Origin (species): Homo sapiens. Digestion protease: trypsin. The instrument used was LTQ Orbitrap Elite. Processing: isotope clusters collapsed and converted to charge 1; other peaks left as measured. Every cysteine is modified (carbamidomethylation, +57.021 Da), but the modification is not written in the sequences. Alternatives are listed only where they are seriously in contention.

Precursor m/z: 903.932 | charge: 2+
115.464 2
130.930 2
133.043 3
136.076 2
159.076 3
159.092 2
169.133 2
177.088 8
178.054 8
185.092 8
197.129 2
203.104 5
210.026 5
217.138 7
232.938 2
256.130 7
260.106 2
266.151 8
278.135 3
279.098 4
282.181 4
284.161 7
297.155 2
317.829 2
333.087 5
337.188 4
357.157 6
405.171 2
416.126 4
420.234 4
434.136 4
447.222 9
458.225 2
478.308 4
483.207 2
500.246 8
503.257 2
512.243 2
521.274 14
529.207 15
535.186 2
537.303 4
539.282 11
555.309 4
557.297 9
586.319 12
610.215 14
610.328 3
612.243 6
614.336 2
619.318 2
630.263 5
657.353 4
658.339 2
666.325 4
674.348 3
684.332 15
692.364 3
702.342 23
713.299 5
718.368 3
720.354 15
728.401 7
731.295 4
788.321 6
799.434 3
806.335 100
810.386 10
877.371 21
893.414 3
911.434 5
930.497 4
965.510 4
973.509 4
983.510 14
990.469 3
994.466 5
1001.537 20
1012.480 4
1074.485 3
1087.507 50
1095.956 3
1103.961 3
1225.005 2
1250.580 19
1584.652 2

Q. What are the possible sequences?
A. TTAPSVYPLAPVCGDTTG
ID confidence: secure
Could also be: none

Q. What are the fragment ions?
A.
- y2, 177.088
- y3, 278.135
- y6, 610.215
- y8, 806.335
- y9, 877.371
- y10, 990.469
- y11, 1087.507
- y12, 1250.580
- b2, 203.104
- b5, 458.225
- b6, 557.297
- b7, 720.354
- b9, 930.497
- b10, 1001.537
- y2-H2O, 159.076
- y8-H2O, 788.321
- b2-H2O, 185.092
- b3-H2O, 256.130
- b6-H2O, 539.282
- b7-H2O, 702.342
- b10-H2O, 983.510
- a7, 692.364
- internal PV-CO, 169.133
- internal PV, 197.129
- internal VC, 260.106
- internal PSV-H2O, 266.151
- internal PLA, 282.181
- internal PSV, 284.161
- internal CGD, 333.087
- internal CGDT, 434.136
- internal PSVY, 447.222
- internal PVCGD, 529.207
- immonium C(cam), 133.043
- immonium Y, 136.076